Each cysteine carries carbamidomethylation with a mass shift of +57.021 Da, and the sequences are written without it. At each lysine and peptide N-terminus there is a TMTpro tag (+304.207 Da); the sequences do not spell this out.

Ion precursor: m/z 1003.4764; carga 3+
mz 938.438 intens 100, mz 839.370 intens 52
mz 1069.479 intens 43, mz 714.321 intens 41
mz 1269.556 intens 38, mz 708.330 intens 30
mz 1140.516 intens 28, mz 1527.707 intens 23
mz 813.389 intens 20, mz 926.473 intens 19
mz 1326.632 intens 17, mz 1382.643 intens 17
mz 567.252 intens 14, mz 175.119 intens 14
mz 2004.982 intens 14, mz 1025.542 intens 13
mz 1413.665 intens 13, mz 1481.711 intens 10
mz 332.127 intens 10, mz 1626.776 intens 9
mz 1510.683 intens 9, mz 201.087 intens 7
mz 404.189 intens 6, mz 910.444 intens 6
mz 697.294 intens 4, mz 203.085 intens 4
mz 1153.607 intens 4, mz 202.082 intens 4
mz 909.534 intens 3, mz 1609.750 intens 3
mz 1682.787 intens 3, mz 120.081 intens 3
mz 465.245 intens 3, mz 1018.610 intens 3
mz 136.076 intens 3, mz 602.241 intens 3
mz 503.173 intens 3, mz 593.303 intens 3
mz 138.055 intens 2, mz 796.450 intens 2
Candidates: {"CQDMVMAELVNSGEDVLVFYNDR": "99%"}
Elemental formula: C122[13C]7H203N31[15N]2O43S3
Monoisotopic mass: 3007.4050 Da
Precursor error: +0.8 ppm
Intensity explained: 94%
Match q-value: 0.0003
Stretches of unproven order: G13-D15, N21-D22
Interpreted peaks: Imm-F at 120.081, Imm-Y at 136.076, y1 at 175.119, int AE at 201.087, int NS at 202.082, int MA at 203.085, int MAE at 332.127, y3 at 404.189, b1 at 465.245, y4 at 567.252, b2 at 593.303, y5-NH3 at 697.294, b3 at 708.330, y5 at 714.321, y6 at 813.389, b4 at 839.370, a5 at 910.444, y7 at 926.473, b5 at 938.438, y8 at 1025.542, b6 at 1069.479, b7 at 1140.516, b8 at 1269.556, y11 at 1326.632, b9 at 1382.643, y12 at 1413.665, b10 at 1481.711, y13-NH3 at 1510.683, y13 at 1527.707, y14-NH3 at 1609.750, y14 at 1626.776, b12 at 1682.787

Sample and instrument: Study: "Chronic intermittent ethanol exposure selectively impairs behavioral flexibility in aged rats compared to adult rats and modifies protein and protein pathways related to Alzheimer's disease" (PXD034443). Sample organism: Rattus norvegicus. Experimental condition: material: hippocampus; time: aged (70 weeks old at start); tmt mix: ethanol gavage and water gavage rats; fraction: 18. The protease here was trypsin. MS instrument: Q Exactive HF.